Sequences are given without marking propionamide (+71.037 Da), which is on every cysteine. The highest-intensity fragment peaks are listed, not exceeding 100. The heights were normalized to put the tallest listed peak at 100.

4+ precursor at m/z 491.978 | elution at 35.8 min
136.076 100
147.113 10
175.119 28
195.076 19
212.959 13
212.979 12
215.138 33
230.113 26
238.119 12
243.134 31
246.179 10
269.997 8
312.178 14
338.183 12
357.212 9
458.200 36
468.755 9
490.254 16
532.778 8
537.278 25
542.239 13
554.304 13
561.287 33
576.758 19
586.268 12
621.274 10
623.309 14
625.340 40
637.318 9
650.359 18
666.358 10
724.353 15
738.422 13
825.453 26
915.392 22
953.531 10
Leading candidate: YREDHVDPASAYADEVK, probability 90%
Mods: none; Monoisotopic mass: 1963.8912 Da; Share of listed intensity explained: 42%; Bonds covered: 7 of 16; Source protein: Ethanolamine-phosphate phospho-lyase (ETNPPL, Q5E9S4); Location: 178-194; Neutral mass: 1963.883 Da; Residues whose order the peaks leave open: Y1-D7, P8-A9, S10-A11, D14-E15
Annotated peaks: 136.08 Y immonium, 147.11 y1, 246.18 y2, 357.21 y3-18, 458.20 b7(2+), 490.25 y4, 542.24 b9(2+), 561.29 y5, 576.76 b10-18(2+), 621.27 b11(2+), 724.35 y6, 915.39 b7
Likely co-fragmented peptide: TQYEQSLAELHR, charge 3, m/z 492.25; its peaks: 175.12 y1, 230.11 b2, 312.18 y2, 554.30 y4, 625.34 y5, 738.42 y6, 825.45 y7

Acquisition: The biological material was derived from Bos taurus. Sample conditions: strain: German Holstein; material: kidney cortex and medulla; medium: total mixed ration, 15% crude protein. The protease used was trypsin. MS instrument: Q Exactive HF.